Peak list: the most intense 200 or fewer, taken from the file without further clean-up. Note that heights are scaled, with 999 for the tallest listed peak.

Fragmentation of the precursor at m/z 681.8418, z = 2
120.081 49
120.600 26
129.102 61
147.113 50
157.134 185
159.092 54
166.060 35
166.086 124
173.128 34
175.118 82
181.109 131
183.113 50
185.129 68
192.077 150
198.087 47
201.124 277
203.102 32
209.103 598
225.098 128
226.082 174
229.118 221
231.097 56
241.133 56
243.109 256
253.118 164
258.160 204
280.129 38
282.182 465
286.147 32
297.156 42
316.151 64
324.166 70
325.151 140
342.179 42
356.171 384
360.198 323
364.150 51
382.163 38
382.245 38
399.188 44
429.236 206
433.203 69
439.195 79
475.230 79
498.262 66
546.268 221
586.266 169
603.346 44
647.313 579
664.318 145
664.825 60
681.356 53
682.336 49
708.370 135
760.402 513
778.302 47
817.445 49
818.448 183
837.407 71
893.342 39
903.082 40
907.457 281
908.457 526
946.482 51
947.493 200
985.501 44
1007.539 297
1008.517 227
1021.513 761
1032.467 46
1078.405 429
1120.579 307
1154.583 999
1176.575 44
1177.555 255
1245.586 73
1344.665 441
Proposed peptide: QNVNFLTADGQR 0.99
Modifications: none
Share of listed intensity explained: 33%
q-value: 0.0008
From protein: Endoplasmic reticulum resident protein 44 isoform X2 (LOC113504396, A0A7E5WP10)
Position in protein: 395-406
Protein's organism: Trichoplusia ni
Explained peaks: immonium F at 120.081, y1+ at 175.118, b2-H2O+ at 225.098, b2-NH3+ at 226.082, b2+ at 243.109, y2-NH3+ at 286.147, b3-H2O+ at 324.166, b3-NH3+ at 325.151, b3+ at 342.179, y3+ at 360.198, b4-NH3+ at 439.195, y4+ at 475.230, y5+ at 546.268, b5-NH3+ at 586.266, y6+ at 647.313, y7+ at 760.402, y8+ at 907.457, y9+ at 1021.513, y10+ at 1120.579

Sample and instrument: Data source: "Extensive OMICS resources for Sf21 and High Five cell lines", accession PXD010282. The study covers Spodoptera frugiperda and Trichoplusia ni. Sample conditions: strain: High Five; material: cells; extract: tryptic peptides, high pH reversed-phase prefractionated; method: MaxQuant Andromeda peak list, HCD FTMS. Proteins were cut into peptides with trypsin. Fragment m/z values are singly charged equivalents where a charge could be assigned, and as recorded otherwise.